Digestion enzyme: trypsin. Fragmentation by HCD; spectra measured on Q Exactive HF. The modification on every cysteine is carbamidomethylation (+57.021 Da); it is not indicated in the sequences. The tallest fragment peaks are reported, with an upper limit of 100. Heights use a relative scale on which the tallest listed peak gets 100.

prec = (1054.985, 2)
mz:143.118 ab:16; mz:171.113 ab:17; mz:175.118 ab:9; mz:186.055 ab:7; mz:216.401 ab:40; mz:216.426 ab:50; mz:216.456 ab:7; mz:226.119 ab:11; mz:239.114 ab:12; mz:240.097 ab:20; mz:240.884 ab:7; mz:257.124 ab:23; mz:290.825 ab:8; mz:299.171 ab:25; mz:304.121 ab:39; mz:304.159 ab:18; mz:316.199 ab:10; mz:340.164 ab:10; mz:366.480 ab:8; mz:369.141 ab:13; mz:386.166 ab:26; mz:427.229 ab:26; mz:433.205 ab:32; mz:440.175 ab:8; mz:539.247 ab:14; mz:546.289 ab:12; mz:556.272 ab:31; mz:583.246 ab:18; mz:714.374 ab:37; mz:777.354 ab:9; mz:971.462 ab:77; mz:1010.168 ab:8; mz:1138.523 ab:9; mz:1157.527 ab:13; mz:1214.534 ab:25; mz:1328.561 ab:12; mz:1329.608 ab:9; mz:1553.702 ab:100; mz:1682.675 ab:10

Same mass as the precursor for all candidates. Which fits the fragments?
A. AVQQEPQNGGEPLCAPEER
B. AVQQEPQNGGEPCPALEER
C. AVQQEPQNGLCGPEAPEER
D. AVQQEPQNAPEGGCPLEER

The peptide is AVQQEPQNGGEPCPALEER (B). Looking at matched b and y ions, we get 13 for A, 15 for B, 11 for C and 11 for D.

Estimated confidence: 99%
Peak identities: 143.118 -> a2, 171.113 -> b2, 175.118 -> y1, 226.119 -> int(PQ), 257.124 -> int(QQ), 299.171 -> b3, 304.159 -> y2, 340.164 -> int(PQN), 386.166 -> int(QQE), 427.229 -> b4, 433.205 -> y3, 539.247 -> b5-NH3, 546.289 -> y4, 556.272 -> b5, 583.246 -> int(PQNGGE), 714.374 -> y6, 777.354 -> y14++, 971.462 -> y8, 1138.523 -> b11, 1157.527 -> y10, 1214.534 -> y11, 1553.702 -> y14